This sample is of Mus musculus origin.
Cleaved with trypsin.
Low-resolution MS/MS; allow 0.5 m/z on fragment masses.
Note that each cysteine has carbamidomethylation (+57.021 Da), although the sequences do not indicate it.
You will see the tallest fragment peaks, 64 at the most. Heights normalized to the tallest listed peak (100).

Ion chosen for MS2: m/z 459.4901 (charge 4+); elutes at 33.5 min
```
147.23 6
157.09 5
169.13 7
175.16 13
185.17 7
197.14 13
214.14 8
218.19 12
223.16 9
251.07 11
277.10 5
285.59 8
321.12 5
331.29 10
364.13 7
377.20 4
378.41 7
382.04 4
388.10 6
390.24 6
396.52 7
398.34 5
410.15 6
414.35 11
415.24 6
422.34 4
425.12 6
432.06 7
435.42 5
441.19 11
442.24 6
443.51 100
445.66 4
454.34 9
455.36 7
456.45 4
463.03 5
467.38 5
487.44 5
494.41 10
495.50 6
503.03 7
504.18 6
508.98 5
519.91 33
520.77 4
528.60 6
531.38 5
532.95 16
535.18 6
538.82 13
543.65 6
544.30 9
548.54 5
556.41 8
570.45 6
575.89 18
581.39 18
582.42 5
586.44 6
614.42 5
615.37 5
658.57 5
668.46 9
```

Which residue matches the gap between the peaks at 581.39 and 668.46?
The spacing comes out at 87.07. That corresponds to serine (S), residue mass 87.03.

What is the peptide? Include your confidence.
KKALSSM(+15.99)GANYSSYLAK
Chance of being right: 99%
Other possibilities: none found

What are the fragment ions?
y5 at 581.39, y2 at 218.19, y3 at 331.29, y4 at 494.41, y6 at 668.46, y1 at 147.23, y5 iso1 at 582.42

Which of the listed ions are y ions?
y1, y2, y3, y4, y5 and y6.